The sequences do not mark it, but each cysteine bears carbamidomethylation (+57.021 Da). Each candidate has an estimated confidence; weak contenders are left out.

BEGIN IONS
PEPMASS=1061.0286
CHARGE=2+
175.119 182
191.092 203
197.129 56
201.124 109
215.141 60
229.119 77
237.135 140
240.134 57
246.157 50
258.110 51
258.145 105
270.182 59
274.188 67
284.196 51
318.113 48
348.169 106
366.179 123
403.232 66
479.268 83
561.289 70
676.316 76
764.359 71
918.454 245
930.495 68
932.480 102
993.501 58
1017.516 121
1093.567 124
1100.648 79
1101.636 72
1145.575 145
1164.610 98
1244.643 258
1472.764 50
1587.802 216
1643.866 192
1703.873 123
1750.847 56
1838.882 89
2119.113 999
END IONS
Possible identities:
1. LGISYDDIVQVLEDEGVEK: high, 99%
Mods: none
Formula: C93H149N21O35
Observed mass: 2120.043 Da
Fragment assignments: y2-H2O = 258.145 | b3 = 284.196 | y5 = 561.289 | y6 = 676.316 | b7 = 764.359 | y8 = 918.454 | y9 = 1017.516 | y10 = 1145.575 | y11 = 1244.643 | y13 = 1472.764 | y14 = 1587.802 | y15 = 1750.847

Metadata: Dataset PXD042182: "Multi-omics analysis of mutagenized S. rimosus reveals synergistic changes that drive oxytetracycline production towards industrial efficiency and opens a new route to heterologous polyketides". Derived from Streptomyces rimosus subsp. rimosus. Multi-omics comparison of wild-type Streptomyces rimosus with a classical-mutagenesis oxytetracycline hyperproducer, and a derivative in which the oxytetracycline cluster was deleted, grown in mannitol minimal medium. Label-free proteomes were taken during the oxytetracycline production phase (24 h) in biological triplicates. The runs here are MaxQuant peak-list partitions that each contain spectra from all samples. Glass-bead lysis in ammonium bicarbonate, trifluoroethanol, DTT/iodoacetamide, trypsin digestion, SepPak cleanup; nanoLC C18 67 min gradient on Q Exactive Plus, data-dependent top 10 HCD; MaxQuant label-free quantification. Experimental condition: material: cells. The protease used was trypsin. Fragment m/z values are singly charged equivalents where a charge could be assigned, and as recorded otherwise.